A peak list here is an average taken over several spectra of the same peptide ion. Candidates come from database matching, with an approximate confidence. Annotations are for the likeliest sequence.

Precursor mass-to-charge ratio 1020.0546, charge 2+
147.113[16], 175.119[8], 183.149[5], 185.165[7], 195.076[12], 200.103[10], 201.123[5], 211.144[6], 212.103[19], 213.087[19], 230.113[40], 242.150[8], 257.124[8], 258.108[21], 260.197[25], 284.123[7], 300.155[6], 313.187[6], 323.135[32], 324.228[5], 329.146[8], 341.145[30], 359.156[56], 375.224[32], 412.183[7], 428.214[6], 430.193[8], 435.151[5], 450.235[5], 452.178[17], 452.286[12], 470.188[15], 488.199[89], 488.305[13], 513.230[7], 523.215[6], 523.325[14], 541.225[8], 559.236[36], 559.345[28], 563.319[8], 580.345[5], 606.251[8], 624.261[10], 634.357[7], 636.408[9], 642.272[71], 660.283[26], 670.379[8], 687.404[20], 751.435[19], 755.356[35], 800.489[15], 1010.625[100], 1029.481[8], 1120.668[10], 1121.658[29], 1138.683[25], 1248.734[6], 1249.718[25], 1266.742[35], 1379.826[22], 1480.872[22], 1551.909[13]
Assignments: 147.11 = y(1), 183.15 = PL-28 internal, 200.10 = QA internal, 211.14 = PL internal, 212.10 = TQ-18 internal, 213.09 = b(2)-18, 230.11 = TQ internal, 242.15 = LQ internal, 257.12 = QQ internal, 258.11 = QE internal, 260.20 = y(2), 300.16 = AID internal, 313.19 = LQA internal, 324.23 = PLL internal, 329.15 = QEA internal, 341.15 = b(3)-18, 359.16 = b(3), 375.22 = y(3), 428.21 = QAID internal, 430.19 = TQEA internal, 452.29 = QPLL internal, 470.19 = b(4)-18, 488.20 = b(4), 488.31 = y(4), 523.33 = PLLQA internal, 541.23 = b(5)-18, 559.24 = b(5), 559.35 = y(5), 636.41 = PLLQAI internal, 642.27 = b(6)-18, 660.28 = b(6), 670.38 = y(6)-17, 687.40 = y(6), 755.36 = b(7)-18, 800.49 = y(7), 1010.63 = y(9), 1029.48 = b(9), 1120.67 = y(10)-18, 1121.66 = y(10)-17, 1138.68 = y(10), 1248.73 = y(11)-18, 1249.72 = y(11)-17, 1266.74 = y(11), 1379.83 = y(12), 1480.87 = y(13), 1551.91 = y(14)
First choice: (ac)-STQEATLQQPLLQAIDLK (0.99)
Chemical formula: C89H151N23O31
Theoretical neutral mass: 2038.0946 Da
Share of listed intensity explained: 86%
Protein: Dipeptide transport ATP-binding protein DppF (dppF, P37313)
Stretches of unproven order: S1-Q3, P10-L11

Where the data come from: Sample organism: Escherichia coli. Fragmentation: HCD.